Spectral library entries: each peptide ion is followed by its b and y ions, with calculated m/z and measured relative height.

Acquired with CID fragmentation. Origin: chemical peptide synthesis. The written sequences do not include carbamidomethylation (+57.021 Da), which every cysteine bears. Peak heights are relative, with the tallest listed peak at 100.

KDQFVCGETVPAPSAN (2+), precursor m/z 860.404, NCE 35
388.183   27 "y4"; 459.220   1 "y5"; 556.273   60 "y6"; 618.325   7 "b5"; 655.341   6 "y7"
715.343   1 "b13 2+"; 756.389   3 "y8"; 758.859   2 "b14 2+"; 778.355   4 "b6"; 794.377   9 "b15 2+"
942.453   3 "y10"; 964.419   5 "b8"; 1065.467   7 "b9"; 1102.483   7 "y11"; 1164.535   100 "b10"
1201.552   1 "y12"; 1261.588   1 "b11"; 1332.625   30 "b12"

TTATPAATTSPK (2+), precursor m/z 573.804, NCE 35
203.103   13 "b2"; 244.166   1 "y2"; 274.140   3 "b3"; 331.198   5 "y3"; 375.187   33 "b4"
386.714   10 "y8 2+"; 432.245   1 "y4"; 437.237   4 "y9 2+"; 472.756   2 "y10 2+"; 523.280   2 "y11 2+"
533.293   5 "y5"; 543.277   26 "b6"; 604.330   2 "y6"; 614.314   1 "b7"; 675.367   2 "y7"
772.420   100 "y8"; 816.410   1 "b9"; 873.468   18 "y9"; 944.505   41 "y10"

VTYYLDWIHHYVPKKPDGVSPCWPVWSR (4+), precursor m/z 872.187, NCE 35
322.679   1 "y5 2+"; 415.719   2 "y6 2+"; 448.230   4 "y3"; 495.734   1 "y7 2+"; 527.250   1 "b4"
544.261   19 "y8 2+"; 547.299   2 "y4"; 587.777   8 "y9 2+"; 632.658   1 "y16 3+"; 640.334   1 "b5"
644.352   45 "y5"; 664.825   1 "b10 2+"; 665.680   2 "y17 3+"; 665.822   1 "y11 2+"; 719.370   6 "b17 3+"
720.035   2 "y18 3+"; 723.335   4 "y12 2+"; 738.377   4 "b18 3+"; 746.356   14 "b11 2+"; 755.361   2 "b6"
765.721   6 "y19 3+"; 771.862   5 "y13 2+"; 795.891   28 "b12 2+"; 800.411   24 "b20 3+"; 811.408   13 "y20 3+"
830.431   18 "y6"; 832.762   6 "b21 3+"; 835.909   5 "y14 2+"; 844.417   7 "b13 2+"; 849.102   7 "y21 3+"
886.105   4 "b22 3+"; 899.956   1 "y15 2+"; 908.464   2 "b14 2+"; 911.129   6 "y22 3+"; 941.440   2 "b7"
948.483   64 "y16 2+"; 949.471   61 "y23 3+"; 972.512   2 "b15 2+"; 980.483   6 "b24 3+"; 987.166   66 "y24 3+"
990.461   7 "y7"; 998.017   5 "y17 2+"; 1013.506   5 "b25 3+"; 1021.038   1 "b16 2+"; 1041.520   100 "y25 3+"
1054.524   5 "b8"; 1075.532   4 "b26 3+"; 1078.552   4 "b17 2+"; 1079.549   8 "y18 2+"; 1087.514   20 "y8"
1095.875   99 "y26 3+"; 1107.062   4 "b18 2+"; 1129.557   29 "y27 3+"; 1148.078   4 "y19 2+"; 1156.597   13 "b19 2+"
1174.546   5 "y9"; 1191.583   16 "b9"; 1200.113   27 "b20 2+"; 1216.608   2 "y20 2+"; 1273.615   1 "y10"
1328.642   4 "b10"; 1330.636   6 "y11"; 1366.189   1 "y22 2+"; 1421.694   4 "b23 2+"; 1542.716   2 "y13"
1590.774   4 "b12"

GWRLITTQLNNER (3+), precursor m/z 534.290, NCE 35
175.119   7 "y1"; 244.108   3 "b2"; 266.627   3 "y4 2+"; 304.162   7 "y2"; 313.692   9 "b5 2+"
323.169   16 "y5 2+"; 364.216   6 "b6 2+"; 387.199   22 "y6 2+"; 400.209   12 "b3"; 414.740   20 "b7 2+"
418.204   20 "y3"; 437.723   29 "y7 2+"; 478.769   100 "b8 2+"; 488.246   29 "y8 2+"; 544.788   3 "y9 2+"
592.333   10 "b10 2+"; 601.330   3 "y10 2+"; 626.377   42 "b5"; 645.331   81 "y5"; 649.354   6 "b11 2+"
679.381   10 "y11 2+"; 713.875   6 "b12 2+"; 727.425   23 "b6"; 773.390   26 "y6"; 828.473   16 "b7"
874.438   6 "y7"; 956.531   19 "b8"; 975.485   7 "y8"; 1069.615   1 "b9"

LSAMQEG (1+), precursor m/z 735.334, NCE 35
272.160   5 "b3"; 333.140   24 "y3"; 403.201   10 "b4"; 464.181   16 "y4"; 531.260   63 "b5"
535.218   19 "y5"; 622.250   4 "y6"; 660.302   100 "b6"

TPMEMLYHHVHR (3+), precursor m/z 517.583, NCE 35
175.119   4 "y1"; 199.108   4 "b2"; 274.656   12 "y4 2+"; 312.178   7 "y2"; 330.148   1 "b3"
343.186   6 "y5 2+"; 411.246   9 "y3"; 424.717   7 "y6 2+"; 459.191   4 "b4"; 481.259   9 "y7 2+"
502.222   3 "b8 2+"; 546.780   31 "y8 2+"; 548.305   16 "y4"; 570.752   6 "b9 2+"; 611.301   43 "y9 2+"
620.286   3 "b10 2+"; 676.821   100 "y10 2+"; 685.364   4 "y5"; 688.816   9 "b11 2+"; 703.315   1 "b6"
725.348   22 "y11 2+"; 848.427   3 "y6"; 1003.438   3 "b8"

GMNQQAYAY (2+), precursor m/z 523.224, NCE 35
182.081   58 "y1"; 253.118   55 "y2"; 303.112   2 "b3"; 416.182   50 "y3"; 431.171   17 "b4"
487.219   46 "y4"; 559.229   47 "b5"; 615.277   23 "y5"; 630.266   57 "b6"; 743.336   3 "y6"
793.330   74 "b7"; 857.379   1 "y7"; 864.367   100 "b8"

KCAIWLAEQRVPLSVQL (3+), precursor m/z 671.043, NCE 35
260.160   9 "y2"; 359.229   2 "y3"; 446.261   3 "y4"; 473.254   1 "b4"; 486.752   2 "b8 2+"
550.781   2 "b9 2+"; 584.838   9 "y10 2+"; 620.356   2 "y11 2+"; 628.832   23 "b10 2+"; 656.398   38 "y6"
659.333   5 "b5"; 678.366   46 "b11 2+"; 755.466   3 "y7"; 772.417   1 "b6"; 783.435   38 "b13 2+"
826.480   1 "y14 2+"; 826.951   34 "b14 2+"; 876.485   100 "b15 2+"; 940.514   30 "b16 2+"; 942.014   12 "y16 2+"

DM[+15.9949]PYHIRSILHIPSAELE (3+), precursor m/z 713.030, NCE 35
261.145   5 "y2"; 263.070   2 "b2"; 565.277   2 "b9 2+"; 604.830   2 "y11 2+"; 621.819   2 "b10 2+"
645.309   11 "y6"; 660.245   2 "b5"; 682.880   2 "y12 2+"; 690.348   12 "b11 2+"; 746.890   23 "b12 2+"
758.393   2 "y7"; 795.417   1 "b13 2+"; 807.952   7 "y14 2+"; 838.932   3 "b14 2+"; 874.451   8 "b15 2+"
895.452   1 "y8"; 929.430   4 "b7"; 938.010   44 "y16 2+"; 938.972   100 "b16 2+"; 995.514   54 "b17 2+"
1492.773   1 "b12"

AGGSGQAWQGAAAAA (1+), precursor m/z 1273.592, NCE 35
458.199   1 "b6"; 529.237   1 "b7"; 559.283   6 "y7"; 715.316   6 "b8"; 745.363   6 "y8"
816.400   2 "y9"; 843.374   20 "b9"; 900.396   3 "b10"; 944.458   2 "y10"; 971.433   20 "b11"
1001.480   2 "y11"; 1042.470   35 "b12"; 1113.507   83 "b13"; 1145.533   6 "y13"; 1184.544   100 "b14"
1202.555   3 "y14"

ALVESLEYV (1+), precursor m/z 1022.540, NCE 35
413.239   2 "b4"; 500.271   2 "b5"; 610.308   3 "y5"; 613.356   14 "b6"; 739.351   5 "y6"
742.398   44 "b7"; 838.419   2 "y7"; 905.461   100 "b8"

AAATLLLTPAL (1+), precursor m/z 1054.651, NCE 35
401.239   2 "y4"; 428.250   2 "b5"; 541.334   11 "b6"; 627.408   2 "y6"; 654.419   21 "b7"
755.466   100 "b8"; 852.519   5 "b9"; 923.556   46 "b10"

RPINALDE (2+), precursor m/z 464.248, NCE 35
148.060   15 "y1"; 254.161   5 "b2"; 263.087   69 "y2"; 276.666   3 "b5 2+"; 333.208   7 "b6 2+"
367.245   8 "b3"; 376.171   6 "y3"; 390.722   45 "b7 2+"; 447.209   11 "y4"; 481.288   8 "b4"
552.325   19 "b5"; 561.251   4 "y5"; 665.409   100 "b6"; 674.336   3 "y6"; 780.436   55 "b7"